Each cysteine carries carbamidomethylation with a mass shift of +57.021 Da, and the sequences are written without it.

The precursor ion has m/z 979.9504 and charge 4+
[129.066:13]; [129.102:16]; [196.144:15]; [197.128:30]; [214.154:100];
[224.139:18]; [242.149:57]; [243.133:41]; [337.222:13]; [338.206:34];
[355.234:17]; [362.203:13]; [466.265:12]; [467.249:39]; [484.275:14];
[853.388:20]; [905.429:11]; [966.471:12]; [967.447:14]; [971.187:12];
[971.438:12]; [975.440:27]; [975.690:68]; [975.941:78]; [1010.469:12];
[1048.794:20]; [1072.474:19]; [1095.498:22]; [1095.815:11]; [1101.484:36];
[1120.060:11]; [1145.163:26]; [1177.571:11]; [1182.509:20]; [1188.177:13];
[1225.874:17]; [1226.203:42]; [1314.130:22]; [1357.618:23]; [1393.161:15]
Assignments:
362.203 → y3 +SQK
853.388 → y8
966.471 → y9 +I
1095.498 → y10 +E
1120.060 → y19++
1177.571 → y20++ +D
1314.130 → y23++ +GSE
1357.618 → y24++ +S
905.429 → y24+++
1393.161 → y25++ +A
967.447 → y26+++ +D
1010.469 → y27+++ +E
1048.794 → y28+++ +D
1072.474 → y29+++ +A
1101.484 → y30+++ +S
1145.163 → y31+++ +M
1188.177 → y32+++ +E
1225.874 → y33+++ +I
242.149 → b2 +QI
355.234 → b3 +I
484.275 → b4 +E
129.102 → y1-H2O
224.139 → b2-H2O
337.222 → b3-H2O
338.206 → b3-NH3
466.265 → b4-H2O
467.249 → b4-NH3
214.154 → a2
975.440 → precursor-H2O++++
975.690 → precursor-NH3++++
243.133 → internal-IE
975.941 → precursor-NH3++++ iso1
1226.203 → y33+++ iso1
Ranked matches:
1. QIIEMSADEDASGSEDDEFIRNQLKEISSSTESQK, 99%
Formula: C160H258N44O68S
Intensity explained: 89%
Bond coverage: 17 of 34
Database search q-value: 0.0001
Protein match: Protein piccolo (PCLO, Q9Y6V0)
Neutral mass: 3915.772 Da
Order not fixed by the main ion series: Q1-I2, G13-E15, D17-K25, S28-E32, S33-K35

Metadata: Sample: Homo sapiens. Recorded for this sample: material: brain; extract: sarkosyl-insoluble fraction; method: label-free LC-MS/MS, Q Exactive Plus. The peptides result from digestion with trypsin. Ions fragmented via HCD.